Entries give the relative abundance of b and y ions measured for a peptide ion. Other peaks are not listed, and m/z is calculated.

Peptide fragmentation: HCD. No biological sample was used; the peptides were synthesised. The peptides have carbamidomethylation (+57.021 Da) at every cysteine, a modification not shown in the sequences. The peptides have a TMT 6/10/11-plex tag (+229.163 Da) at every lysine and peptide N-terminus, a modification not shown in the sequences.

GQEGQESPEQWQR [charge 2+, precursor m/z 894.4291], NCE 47
175.119 100 y1
287.192 82 b1
303.178 22 y2
415.250 69 b2
489.257 17 y3
544.293 62 b3
601.314 54 b4
617.315 27 y4
729.373 60 b5
843.411 18 y6
858.415 40 b6
930.443 17 y7
945.448 21 b7
1171.543 6 b9
1244.565 6 y10

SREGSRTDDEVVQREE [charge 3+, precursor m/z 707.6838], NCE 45
148.060 19 y1
317.202 15 b1
433.204 20 y3
451.754 10 b6 2+
502.278 16 b7 2+
559.791 70 b8 2+
561.263 26 y4
617.305 100 b9 2+
660.331 43 y5
681.826 55 b10 2+
731.360 26 b11 2+
746.399 18 b5
759.400 70 y6
780.894 20 b12 2+
844.924 18 b13 2+
888.442 70 y7
1003.469 46 y8
1219.544 9 y10

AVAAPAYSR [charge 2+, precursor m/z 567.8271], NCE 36
175.119 35 y1
262.151 6 y2
301.207 41 b1
400.276 32 b2
425.214 3 y3
471.313 49 b3
496.251 2 y4
542.350 100 b4
593.304 25 y5
639.403 7 b5
664.341 15 y6
710.440 59 b6
735.378 34 y7
834.447 34 y8
873.503 10 b7

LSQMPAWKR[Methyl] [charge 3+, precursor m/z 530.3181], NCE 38
189.135 72 y1
273.700 4 y2 2+
343.254 27 b1
366.740 4 y3 2+
430.286 24 b2
450.784 25 y5 2+
516.305 11 y6 2+
546.393 2 y2
558.345 100 b3
580.334 10 y7 2+
623.850 66 y8 2+
689.385 62 b4
700.910 31 b8 2+
803.509 4 y4
857.475 18 b6
900.562 36 y5
1031.602 5 y6
1043.555 4 b7
1246.693 5 y8

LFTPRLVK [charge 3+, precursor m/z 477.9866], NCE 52
343.254 100 b1
376.276 53 y1
421.295 7 y5 2+
422.766 8 b5 2+
475.344 29 y2
479.308 1 b6 2+
490.323 57 b2
588.428 13 y3
591.370 24 b3

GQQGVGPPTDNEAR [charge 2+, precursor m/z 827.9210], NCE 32
175.119 27 y1
246.156 46 y2
287.192 10 b1
375.199 4 y3
415.250 22 b2
489.242 100 y4
543.309 27 b3
600.330 26 b4
604.269 7 y5
699.399 69 b5
756.420 58 b6
802.369 7 y7
853.473 6 b7
899.422 32 y8
956.443 56 y9
1051.573 6 b9
1055.512 9 y10
1112.533 23 y11
1166.600 57 b10
1240.592 10 y12
1280.643 4 b11
1368.650 4 y13
1409.686 19 b12
1480.723 12 b13

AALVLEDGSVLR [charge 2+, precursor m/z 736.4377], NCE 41
175.119 51 y1
288.203 7 y2
301.207 39 b1
372.244 51 b2
387.271 3 y3
474.303 2 y4
485.328 55 b3
531.325 100 y5
584.397 55 b4
646.352 14 y6
697.481 22 b5
775.394 5 y7
826.524 9 b6
888.479 10 y8
941.551 10 b7
987.547 8 y9
998.572 5 b8
1085.604 7 b9
1100.631 6 y10
1171.668 8 y11

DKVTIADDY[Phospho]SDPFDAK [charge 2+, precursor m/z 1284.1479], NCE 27
345.197 9 b1
376.276 16 y1
447.313 72 y2
562.340 4 y3
702.455 5 b2
801.523 14 b3
806.461 100 y5
902.571 6 b4
1015.655 14 b5
1060.995 6 b14 2+
1086.692 7 b6
1112.053 35 y15 2+
1201.719 22 b7
1251.550 12 y8
1316.746 16 b8
1366.577 15 y9
1481.604 3 y10
1552.641 7 y11
1761.835 37 b11
1766.772 3 y13